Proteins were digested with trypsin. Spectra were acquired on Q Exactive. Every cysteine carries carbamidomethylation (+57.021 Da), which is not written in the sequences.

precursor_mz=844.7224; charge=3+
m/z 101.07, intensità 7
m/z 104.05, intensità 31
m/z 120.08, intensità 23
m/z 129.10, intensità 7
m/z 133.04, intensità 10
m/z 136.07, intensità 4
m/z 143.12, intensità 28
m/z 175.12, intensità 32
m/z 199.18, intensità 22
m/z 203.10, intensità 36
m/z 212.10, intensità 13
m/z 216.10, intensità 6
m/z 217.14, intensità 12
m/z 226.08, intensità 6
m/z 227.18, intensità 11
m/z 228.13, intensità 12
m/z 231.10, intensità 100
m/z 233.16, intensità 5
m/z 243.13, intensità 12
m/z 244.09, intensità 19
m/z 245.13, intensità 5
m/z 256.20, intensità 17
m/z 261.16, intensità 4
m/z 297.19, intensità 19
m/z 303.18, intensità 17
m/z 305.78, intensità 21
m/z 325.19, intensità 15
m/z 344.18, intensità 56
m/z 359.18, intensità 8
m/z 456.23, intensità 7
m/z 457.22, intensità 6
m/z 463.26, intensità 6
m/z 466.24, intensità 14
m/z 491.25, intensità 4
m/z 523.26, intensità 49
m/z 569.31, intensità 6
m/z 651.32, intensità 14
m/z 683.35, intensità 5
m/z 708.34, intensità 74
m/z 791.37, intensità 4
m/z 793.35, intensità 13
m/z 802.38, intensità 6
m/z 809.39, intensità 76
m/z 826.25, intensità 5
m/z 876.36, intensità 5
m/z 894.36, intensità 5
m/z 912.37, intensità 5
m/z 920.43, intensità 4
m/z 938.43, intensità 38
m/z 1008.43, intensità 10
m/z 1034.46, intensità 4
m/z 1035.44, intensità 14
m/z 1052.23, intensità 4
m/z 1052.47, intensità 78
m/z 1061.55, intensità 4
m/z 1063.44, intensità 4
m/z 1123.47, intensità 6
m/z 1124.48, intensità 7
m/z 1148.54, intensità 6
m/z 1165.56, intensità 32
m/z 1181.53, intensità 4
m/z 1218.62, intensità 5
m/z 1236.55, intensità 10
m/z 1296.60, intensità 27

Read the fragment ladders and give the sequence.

The uncharged mass of the precursor at m/z 844.7224 (3+) is 2531.145 Da.

The y ladder begins at 19.018 (water plus a proton) and is read from the C-terminus:
y1 175.12: +156.10 = R
y2 303.18: +128.06 = Q
y3 466.24: +163.06 = Y
y4 523.26: +57.02 = G
y5 651.32: +128.06 = Q
y6 708.34: +57.02 = G
y7 809.39: +101.05 = T
y8 938.43: +129.04 = E
y9 1052.47: +114.04 = N
y10 1165.56: +113.09 = L/I
y11 1296.60: +131.04 = M
MH+ - last y ion: 1235.55 = an unread stretch

Here is the b series, read from the N-terminus and starting from a proton (1.007):
b2 231.10: +230.09 = possibly E + T, or M + V
b3 344.18: +113.08 = L/I
b4 491.25: +147.07 = F
b(n) 912.37: +421.12 = an unread stretch
b(n) 1123.47: +211.10 = possibly N + P
b(n) 1236.55: +113.08 = L/I

These steps get as far as (230.09 Da)LF(421.12 Da)(211.10 Da)LMLNETGQGYQR, leaving the gaps open. I and L are not distinguished.

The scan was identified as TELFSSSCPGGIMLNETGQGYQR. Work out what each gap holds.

TE weighs 230.090, for the gap of 230.09.
SSSC[Carbamidomethyl] weighs 421.127, for the gap of 421.12.
PGG weighs 211.096, for the gap of 211.10.
Its calculated mass is 2531.142 Da, and the precursor gives 2531.145.

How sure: firm, 99%
Peak labels: Imm-Q (101.07); Imm-M (104.05); Imm-F (120.08); Imm-C(cam) (133.04); Imm-Y (136.07); y1 (175.12); a2 (203.10); int PGG (212.10); int NE-CO (216.10); int IM-CO (217.14); int NE-H2O (226.08); int LN (228.13); b2 (231.10); int LF-CO (233.16); int EL (243.13); int NE (244.09); int IM (245.13); int LF (261.16); y2 (303.18); int PGGI (325.19); b3 (344.18); int MLN (359.18); int PGGIM (456.23); a4 (463.26); y3 (466.24); b4 (491.25); y4 (523.26); int PGGIML (569.31); y5 (651.32); y6 (708.34); y15-NH3++ (802.38); y7 (809.39); b8-H2O (894.36); b8 (912.37); y8-H2O (920.43); y8 (938.43); y9-H2O (1034.46); y9-NH3 (1035.44); y9 (1052.47); b11 (1123.47); b11 iso1 (1124.48); y10 (1165.56); b12 (1236.55); y11 (1296.60)